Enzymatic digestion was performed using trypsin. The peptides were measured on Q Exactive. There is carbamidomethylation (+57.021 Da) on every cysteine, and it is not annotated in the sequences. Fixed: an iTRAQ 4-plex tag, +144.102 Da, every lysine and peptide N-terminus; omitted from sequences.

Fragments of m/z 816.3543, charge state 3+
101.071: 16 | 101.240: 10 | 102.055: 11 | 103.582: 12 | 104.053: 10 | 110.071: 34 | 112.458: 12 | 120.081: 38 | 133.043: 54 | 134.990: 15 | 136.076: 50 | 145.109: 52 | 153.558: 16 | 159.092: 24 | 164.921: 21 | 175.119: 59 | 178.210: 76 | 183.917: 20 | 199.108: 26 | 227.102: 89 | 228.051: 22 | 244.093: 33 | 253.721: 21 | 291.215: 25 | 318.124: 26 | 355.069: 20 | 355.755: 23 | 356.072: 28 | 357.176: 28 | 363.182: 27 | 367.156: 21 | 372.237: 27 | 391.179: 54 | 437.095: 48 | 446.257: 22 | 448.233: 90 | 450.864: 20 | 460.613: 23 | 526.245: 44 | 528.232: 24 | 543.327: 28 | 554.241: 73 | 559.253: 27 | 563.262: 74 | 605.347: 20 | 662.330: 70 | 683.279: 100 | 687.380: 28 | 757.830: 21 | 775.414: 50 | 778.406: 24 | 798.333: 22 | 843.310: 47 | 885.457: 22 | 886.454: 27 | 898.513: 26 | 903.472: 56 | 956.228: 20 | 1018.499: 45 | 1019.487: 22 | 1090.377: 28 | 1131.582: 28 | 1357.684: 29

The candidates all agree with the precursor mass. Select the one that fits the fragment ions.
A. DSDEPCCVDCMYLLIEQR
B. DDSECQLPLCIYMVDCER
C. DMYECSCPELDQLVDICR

Answer C: DMYECSCPELDQLVDICR.

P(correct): 0.99
Assigned peaks:
immonium Q	101.071
immonium E	102.055
immonium M	104.053
immonium C(cam)	133.043
immonium Y	136.076
whole tag	145.109
y1	175.119
int(PE-CO)	199.108
int(PE)	227.102
int(DQ)	244.093
y2-NH3	318.124
int(LDQ)	357.176
a2	363.182
b2	391.179
y3	448.233
a3	526.245
b3	554.241
y4	563.262
y5	662.330
b4	683.279
y6	775.414
b5	843.310
y7-H2O	885.457
y7-NH3	886.454
y7	903.472
y8	1018.499
b7	1090.377
y9	1131.582
y11	1357.684